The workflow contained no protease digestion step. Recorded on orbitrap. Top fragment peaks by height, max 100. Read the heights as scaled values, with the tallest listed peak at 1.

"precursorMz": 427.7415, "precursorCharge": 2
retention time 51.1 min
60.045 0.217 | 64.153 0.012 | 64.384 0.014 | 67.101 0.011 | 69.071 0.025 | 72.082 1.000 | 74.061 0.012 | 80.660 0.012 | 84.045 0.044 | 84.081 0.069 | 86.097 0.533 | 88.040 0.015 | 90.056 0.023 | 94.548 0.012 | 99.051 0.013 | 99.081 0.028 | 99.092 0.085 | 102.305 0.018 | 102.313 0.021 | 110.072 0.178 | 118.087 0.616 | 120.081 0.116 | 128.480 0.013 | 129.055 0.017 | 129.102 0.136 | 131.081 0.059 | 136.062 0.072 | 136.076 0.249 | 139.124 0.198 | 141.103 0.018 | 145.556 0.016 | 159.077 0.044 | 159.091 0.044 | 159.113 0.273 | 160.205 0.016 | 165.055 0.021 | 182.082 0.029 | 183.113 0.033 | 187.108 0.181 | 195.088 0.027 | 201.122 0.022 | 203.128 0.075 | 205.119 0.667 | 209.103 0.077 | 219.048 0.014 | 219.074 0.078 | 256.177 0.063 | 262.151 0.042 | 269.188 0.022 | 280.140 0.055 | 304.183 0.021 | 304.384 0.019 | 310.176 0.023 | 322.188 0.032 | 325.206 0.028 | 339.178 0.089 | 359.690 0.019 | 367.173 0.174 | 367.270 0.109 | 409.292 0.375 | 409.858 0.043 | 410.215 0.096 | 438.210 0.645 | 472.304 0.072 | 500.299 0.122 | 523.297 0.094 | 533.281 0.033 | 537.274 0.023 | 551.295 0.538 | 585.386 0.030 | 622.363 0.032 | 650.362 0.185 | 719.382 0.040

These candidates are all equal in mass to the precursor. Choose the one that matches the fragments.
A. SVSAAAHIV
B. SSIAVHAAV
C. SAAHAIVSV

C (SAAHAIVSV).

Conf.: 0.99
Interpreted peaks: 60.045: a1; 72.082: immonium V; 86.097: immonium L/I; 110.072: immonium H; 118.087: y1; 131.081: a2; 159.077: b2; 187.108: y2-18; 205.119: y2; 209.103: internal-AH; 280.140: internal-AAH; 322.188: internal-HAI; 339.178: a4; 367.173: b4; 410.215: a5; 438.210: b5; 523.297: a6; 533.281: b6-18; 551.295: b6; 650.362: b7; 719.382: b8-18